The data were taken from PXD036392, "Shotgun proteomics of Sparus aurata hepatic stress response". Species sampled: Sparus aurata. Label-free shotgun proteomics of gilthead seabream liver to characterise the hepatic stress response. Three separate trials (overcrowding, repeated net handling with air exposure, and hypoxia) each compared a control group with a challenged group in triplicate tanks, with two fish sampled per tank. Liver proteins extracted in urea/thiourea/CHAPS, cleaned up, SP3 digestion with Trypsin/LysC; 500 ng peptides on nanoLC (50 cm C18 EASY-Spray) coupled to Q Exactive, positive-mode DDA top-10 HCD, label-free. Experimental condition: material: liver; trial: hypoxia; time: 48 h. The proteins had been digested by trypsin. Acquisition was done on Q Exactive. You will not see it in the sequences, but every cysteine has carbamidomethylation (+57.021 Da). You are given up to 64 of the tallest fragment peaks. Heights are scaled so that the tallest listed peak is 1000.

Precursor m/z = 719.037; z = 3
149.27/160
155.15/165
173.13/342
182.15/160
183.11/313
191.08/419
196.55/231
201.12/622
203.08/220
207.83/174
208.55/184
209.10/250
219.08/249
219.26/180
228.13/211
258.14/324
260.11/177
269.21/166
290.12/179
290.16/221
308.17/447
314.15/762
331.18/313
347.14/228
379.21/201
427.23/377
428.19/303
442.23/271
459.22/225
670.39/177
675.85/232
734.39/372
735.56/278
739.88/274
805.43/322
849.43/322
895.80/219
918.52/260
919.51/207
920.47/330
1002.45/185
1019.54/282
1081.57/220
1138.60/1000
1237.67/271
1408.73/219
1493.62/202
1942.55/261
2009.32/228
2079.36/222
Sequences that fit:
- ISMAGVTSGNVGYLAHGIHAVT, strong
Monoisotopic mass: 2154.0892 Da
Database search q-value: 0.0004
Protein match: Aspartate aminotransferase (GOT2, A0A671UCE4)
Measured neutral mass: 2154.089 Da
Cleavage: one end was not made by the enzyme
Fragment assignments: y11 (1138.60) | b3-H2O (314.15) | b2 (201.12) | internal HGI (308.17) | y4 (427.23) | y7 (734.39) | a2 (173.13) | internal GVT (258.14) | y8 (805.43) | b2-H2O (183.11) | y15-NH3++ (739.88) | y12 (1237.67) | y9 (918.52) | internal SMAG (347.14) | y10 (1081.57) | y14 (1408.73) | internal AGV (228.13) | internal LAHG (379.21) | internal SMA (290.12) | internal MAG (260.11)